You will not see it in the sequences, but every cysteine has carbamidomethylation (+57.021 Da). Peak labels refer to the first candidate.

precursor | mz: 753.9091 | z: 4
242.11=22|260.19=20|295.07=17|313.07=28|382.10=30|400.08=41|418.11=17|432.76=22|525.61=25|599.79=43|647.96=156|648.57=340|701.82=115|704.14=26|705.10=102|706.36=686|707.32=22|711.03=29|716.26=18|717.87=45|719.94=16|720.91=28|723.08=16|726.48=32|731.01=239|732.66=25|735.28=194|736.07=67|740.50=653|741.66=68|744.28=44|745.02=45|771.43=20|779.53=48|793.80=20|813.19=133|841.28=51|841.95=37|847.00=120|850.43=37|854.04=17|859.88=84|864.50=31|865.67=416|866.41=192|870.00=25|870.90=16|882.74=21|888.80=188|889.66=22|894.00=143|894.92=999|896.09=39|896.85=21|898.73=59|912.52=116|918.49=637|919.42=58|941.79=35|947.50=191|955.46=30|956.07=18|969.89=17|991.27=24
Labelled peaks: 648.57 (y(11)++); 705.10 (y(12)++); 955.46 (y(16)++); 991.27 (y(17)++); 813.19 (y(21)+++); 847.00 (y(22)+++); 894.92 (y(24)+++); 918.49 (y(25)+++); 260.19 (b(3)); 418.11 (b(5)); 242.11 (b(3)-H2O); 313.07 (b(4)-H2O); 400.08 (b(5)-H2O); 859.88 (b(17)++ or y(23)-H2O+++); 947.50 (b(19)-H2O++ or y(26)+++)
Putative IDs:
1) DGSASGTTLLEALDCILPPTR(+6)PTDK(+6)PLR(+6) (prob. 0.99)
Intensity explained: 39% | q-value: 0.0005 | Precursor neutral mass: 3011.607 Da

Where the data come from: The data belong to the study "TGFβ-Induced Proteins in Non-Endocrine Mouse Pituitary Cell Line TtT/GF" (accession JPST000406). Biological source: Mus musculus. Conditions of this sample: strain: TtT/GF; material: cultured cells; silac mix: vehicle (light) and TGFβ (heavy); fraction: fraction 4. Peptides were generated by digestion with trypsin. Recorded on LTQ Orbitrap. The fragment scans are low resolution (about ±0.5 m/z).